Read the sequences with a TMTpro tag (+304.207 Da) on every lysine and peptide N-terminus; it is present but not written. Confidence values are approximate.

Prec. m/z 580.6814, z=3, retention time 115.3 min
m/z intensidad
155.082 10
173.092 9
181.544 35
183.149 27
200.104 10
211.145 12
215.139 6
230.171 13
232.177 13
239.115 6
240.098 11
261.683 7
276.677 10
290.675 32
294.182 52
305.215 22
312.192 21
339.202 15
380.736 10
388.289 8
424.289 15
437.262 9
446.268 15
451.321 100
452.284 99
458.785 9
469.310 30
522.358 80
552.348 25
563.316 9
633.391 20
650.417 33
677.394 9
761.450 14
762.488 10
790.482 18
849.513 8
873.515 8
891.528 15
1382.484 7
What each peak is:
- 451.321: y1
- 522.358: y2
- 261.683: y2^2+
- 650.417: y3
- 849.513: y5
- 452.284: b1
- 677.394: b3
- 790.482: b4
- 891.528: b5
- 633.391: y3-NH3
- 761.450: y4-NH3
- 563.316: b2-NH3
- 873.515: b5-H2O
- 424.289: a1
- 552.348: a2
- 762.488: a4
- 155.082: internal TA-H2O
- 173.092: internal TA
- 183.149: internal PL-CO
- 200.104: internal AQ
- 211.145: internal PL
- 215.139: internal LT
- 294.182: internal PLT-H2O
- 312.192: internal PLT
- 339.202: internal QPL
- 305.215: intact tag
Best hit: FQPLTAQQAK
Posterior probability: 99%
Modifications: only the fixed ones
Intensity explained: 76%
Backbone bonds with an ion: 7 of 9
Protein's organism: Mus musculus

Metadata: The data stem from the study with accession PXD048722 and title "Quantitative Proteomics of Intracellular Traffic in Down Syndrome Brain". In terms of species, the sample is from Mus musculus. Cleavage enzyme: trypsin. MS/MS acquired on Orbitrap Fusion.